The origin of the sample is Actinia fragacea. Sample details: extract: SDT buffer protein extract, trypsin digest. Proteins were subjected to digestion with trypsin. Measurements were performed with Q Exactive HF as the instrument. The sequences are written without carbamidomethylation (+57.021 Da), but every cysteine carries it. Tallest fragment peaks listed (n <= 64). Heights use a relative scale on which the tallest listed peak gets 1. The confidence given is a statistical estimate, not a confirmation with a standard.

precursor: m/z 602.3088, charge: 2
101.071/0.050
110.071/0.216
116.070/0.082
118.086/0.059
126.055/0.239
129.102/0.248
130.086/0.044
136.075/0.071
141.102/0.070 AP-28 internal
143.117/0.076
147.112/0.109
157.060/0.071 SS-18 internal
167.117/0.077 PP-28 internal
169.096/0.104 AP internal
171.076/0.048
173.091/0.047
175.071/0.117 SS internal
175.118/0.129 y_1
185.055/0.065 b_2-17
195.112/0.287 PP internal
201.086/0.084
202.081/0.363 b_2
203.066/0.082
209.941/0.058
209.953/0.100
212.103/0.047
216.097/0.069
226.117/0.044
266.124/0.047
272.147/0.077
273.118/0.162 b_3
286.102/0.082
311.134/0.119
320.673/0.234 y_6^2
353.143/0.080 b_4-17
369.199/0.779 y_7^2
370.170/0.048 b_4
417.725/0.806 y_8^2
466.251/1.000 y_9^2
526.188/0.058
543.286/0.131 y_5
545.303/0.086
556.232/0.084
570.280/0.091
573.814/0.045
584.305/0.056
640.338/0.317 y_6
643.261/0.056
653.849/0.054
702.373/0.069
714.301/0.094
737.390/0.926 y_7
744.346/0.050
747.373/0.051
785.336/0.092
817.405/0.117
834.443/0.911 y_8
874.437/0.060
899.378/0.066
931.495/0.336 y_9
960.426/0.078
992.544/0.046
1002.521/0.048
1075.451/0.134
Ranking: {"SNAPPPPPPSSR": "near certain, 99%"}
Modifications: none | Molecular formula: C52H82N16O17 | Theoretical neutral mass: 1202.6044 Da | Source protein: Basic proline-rich protein-like (LOC116296730, A0A6P8I7J9) | Position in protein: 452-463 | Observed mass: 1202.603 Da